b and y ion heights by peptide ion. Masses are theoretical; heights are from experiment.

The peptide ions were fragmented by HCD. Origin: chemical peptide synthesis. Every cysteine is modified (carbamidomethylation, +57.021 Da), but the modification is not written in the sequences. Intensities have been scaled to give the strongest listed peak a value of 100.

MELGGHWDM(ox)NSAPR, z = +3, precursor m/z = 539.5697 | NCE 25
  175.119  2 <y1>
  261.090  36 <b2>
  272.172  4 <y2>
  343.209  2 <y3>
  374.174  2 <b3>
  430.241  2 <y4>
  544.284  2 <y5>
  565.246  5 <y9(2+)>
  593.757  7 <y10(2+)>
  622.267  32 <y11(2+)>
  678.809  100 <y12(2+)>
  691.319  3 <y6>
  743.331  37 <y13(2+)>
  806.346  4 <y7>
  992.425  4 <y8>

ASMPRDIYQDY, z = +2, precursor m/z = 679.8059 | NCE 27
  159.076  11 <b2>
  182.081  48 <y1>
  290.117  2 <b3>
  297.108  84 <y2>
  386.195  4 <b7(2+)>
  425.167  16 <y3>
  467.726  5 <b8(2+)>
  531.755  9 <b9(2+)>
  535.251  9 <y8(2+)>
  543.271  4 <b5>
  588.230  8 <y4>
  589.269  23 <b10(2+)>
  600.771  6 <y9(2+)>
  644.287  1 <y10(2+)>
  658.298  9 <b6>
  771.382  56 <b7>
  934.445  92 <b8>
  972.442  2 <y7>
  1062.504  100 <b9>
  1069.495  56 <y8>
  1177.531  40 <b10>
  1200.535  8 <y9>
  1287.567  1 <y10>

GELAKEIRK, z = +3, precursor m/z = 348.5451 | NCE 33
  147.113  11 <y1>
  187.071  22 <b2>
  208.653  4 <y3(2+)>
  303.214  9 <y2>
  337.221  35 <y5(2+)>
  372.740  35 <y6(2+)>
  416.298  36 <y3>
  429.282  13 <y7(2+)>
  545.341  100 <y4>
  673.436  41 <y5>
  744.473  35 <y6>

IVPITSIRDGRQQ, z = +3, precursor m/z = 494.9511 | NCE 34
  147.076  4 <y1>
  213.160  9 <b2>
  275.135  1 <y2>
  380.196  1 <y6(2+)>
  431.236  1 <y3>
  436.738  1 <y7(2+)>
  480.254  4 <y8(2+)>
  488.258  10 <y4>
  530.778  50 <y9(2+)>
  587.320  33 <y10(2+)>
  603.284  3 <y5>
  635.847  100 <y11(2+)>
  685.381  2 <y12(2+)>
  1060.549  1 <y9>

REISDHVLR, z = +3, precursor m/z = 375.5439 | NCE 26
  175.119  19 <y1>
  194.139  1 <y3(2+)>
  243.637  1 <b4(2+)>
  262.669  56 <y4(2+)>
  286.151  8 <b2>
  288.203  58 <y2>
  320.182  5 <y5(2+)>
  363.698  4 <y6(2+)>
  369.680  60 <b6(2+)>
  387.271  95 <y3>
  399.235  8 <b3>
  419.214  8 <b7(2+)>
  420.240  4 <y7(2+)>
  475.756  4 <b8(2+)>
  484.762  4 <y8(2+)>
  486.267  8 <b4>
  524.330  15 <y4>
  601.294  100 <b5>
  639.357  5 <y5>
  726.389  4 <y6>
  738.353  10 <b6>
  839.473  1 <y7>
  968.516  1 <y8>

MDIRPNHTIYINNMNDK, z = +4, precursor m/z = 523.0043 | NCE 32
  147.113  14 <y1>
  247.075  4 <b2>
  254.115  3 <y4(2+)>
  262.140  22 <y2>
  311.137  2 <y5(2+)>
  322.492  2 <b8(3+)>
  360.159  1 <b3>
  368.158  1 <y6(2+)>
  376.183  56 <y3>
  424.700  1 <y7(2+)>
  432.711  20 <b7(2+)>
  452.236  1 <b11(3+)>
  483.235  100 <b8(2+)>
  507.223  33 <y4>
  516.260  5 <b4>
  528.265  1 <b13(3+)>
  539.777  73 <b9(2+)>
  613.298  5 <y10(2+)>
  621.308  78 <b10(2+)>
  648.301  3 <b16(3+)>
  677.850  10 <b11(2+)>
  727.356  6 <b6>
  734.872  14 <b12(2+)>
  791.893  6 <b13(2+)>
  848.393  3 <y7>
  864.414  6 <b7>
  865.426  3 <y14(2+)>
  965.462  4 <b8>
  1011.456  3 <y8>
  1078.546  7 <b9>
  1241.609  2 <b10>

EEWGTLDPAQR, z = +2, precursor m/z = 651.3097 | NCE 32
  175.119  23 <y1>
  259.092  5 <b2>
  471.267  100 <y4>
  586.294  21 <y5>
  699.378  6 <y6>
  800.426  15 <y7>
  857.448  40 <y8>
  1043.527  13 <y9>

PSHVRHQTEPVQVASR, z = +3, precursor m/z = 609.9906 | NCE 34
  175.119  10 <y1>
  185.092  7 <b2>
  322.151  6 <b3>
  333.188  13 <y3>
  357.693  5 <b6(2+)>
  378.722  26 <y7(2+)>
  421.723  25 <b7(2+)>
  432.257  16 <y4>
  472.246  15 <b8(2+)>
  536.768  62 <b9(2+)>
  560.315  42 <y5>
  577.320  10 <b5>
  585.294  18 <b10(2+)>
  626.326  9 <y11(2+)>
  634.828  9 <b11(2+)>
  659.383  19 <y6>
  698.858  11 <b12(2+)>
  704.376  26 <y12(2+)>
  714.379  14 <b6>
  753.910  34 <y13(2+)>
  756.436  100 <y7>
  822.440  41 <y14(2+)>
  865.956  50 <y15(2+)>
  885.479  19 <y8>
  986.527  21 <y9>
  1072.528  20 <b9>

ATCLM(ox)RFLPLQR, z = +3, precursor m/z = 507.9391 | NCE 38
  173.092  15 <b2>
  175.119  25 <y1>
  257.161  12 <y4(2+)>
  303.178  7 <y2>
  333.123  2 <b3>
  375.175  2 <b6(2+)>
  416.262  13 <y3>
  465.288  5 <y7(2+)>
  513.314  100 <y4>
  538.805  5 <y8(2+)>
  595.347  9 <y9(2+)>
  626.398  7 <y5>
  675.363  14 <y10(2+)>
  725.887  3 <y11(2+)>
  749.343  3 <b6>
  773.467  9 <y6>
  896.412  2 <b7>

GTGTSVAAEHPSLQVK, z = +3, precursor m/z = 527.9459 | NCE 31
  147.113  10 <y1>
  159.076  35 <b2>
  246.181  10 <y2>
  317.146  5 <b4>
  336.208  8 <y6(2+)>
  374.240  2 <y3>
  404.737  12 <y7(2+)>
  469.259  24 <y8(2+)>
  487.324  3 <y4>
  504.777  21 <y9(2+)>
  540.296  100 <y10(2+)>
  574.356  5 <y5>
  589.830  41 <y11(2+)>
  633.346  53 <y12(2+)>
  671.409  68 <y6>
  683.870  18 <y13(2+)>
  712.381  66 <y14(2+)>
  808.468  21 <y7>
  937.510  10 <y8>
  1008.547  14 <y9>
  1079.584  15 <y10>

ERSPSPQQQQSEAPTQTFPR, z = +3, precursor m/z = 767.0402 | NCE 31
  175.119  3 <y1>
  272.172  11 <y2>
  286.151  6 <b2>
  327.664  1 <b6(2+)>
  373.183  6 <b3>
  391.693  6 <b7(2+)>
  419.240  7 <y3>
  423.727  22 <y7(2+)>
  455.723  10 <b8(2+)>
  459.246  6 <y8(2+)>
  519.752  9 <b9(2+)>
  520.288  10 <y4>
  557.268  51 <b5>
  583.781  6 <b10(2+)>
  627.297  4 <b11(2+)>
  648.346  7 <y5>
  691.818  4 <b12(2+)>
  727.337  4 <b13(2+)>
  749.394  9 <y6>
  782.379  34 <b7>
  826.387  1 <b15(2+)>
  846.447  100 <y7>
  871.926  6 <y15(2+)>
  910.438  25 <b8>
  917.484  39 <y8>
  1038.496  16 <b9>
  1046.526  22 <y9>
  1133.559  44 <y10>
  1166.555  6 <b10>
  1261.617  19 <y11>
  1382.630  7 <b12>
  1389.676  10 <y12>
  1453.667  8 <b13>
  1517.734  1 <y13>

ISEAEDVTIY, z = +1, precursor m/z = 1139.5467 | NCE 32
  201.123  22 <b2>
  295.165  6 <y2>
  330.166  23 <b3>
  401.203  47 <b4>
  530.246  38 <b5>
  645.273  100 <b6>
  744.341  24 <b7>
  845.389  19 <b8>

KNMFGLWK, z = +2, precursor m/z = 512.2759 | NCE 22
  147.113  21 <y1>
  243.145  4 <b2>
  333.192  14 <y2>
  374.186  4 <b3>
  521.254  4 <b4>
  578.276  1 <b5>
  650.366  14 <y5>
  691.360  15 <b6>
  781.407  24 <y6>
  877.439  19 <b7>
  895.449  100 <y7>

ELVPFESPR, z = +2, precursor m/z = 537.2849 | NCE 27
  175.119  11 <y1>
  243.134  41 <b2>
  272.172  1 <y2>
  342.202  9 <b3>
  359.204  4 <y3>
  366.687  57 <y6(2+)>
  416.222  10 <y7(2+)>
  488.246  4 <y4>
  635.315  5 <y5>
  732.367  100 <y6>
  831.436  9 <y7>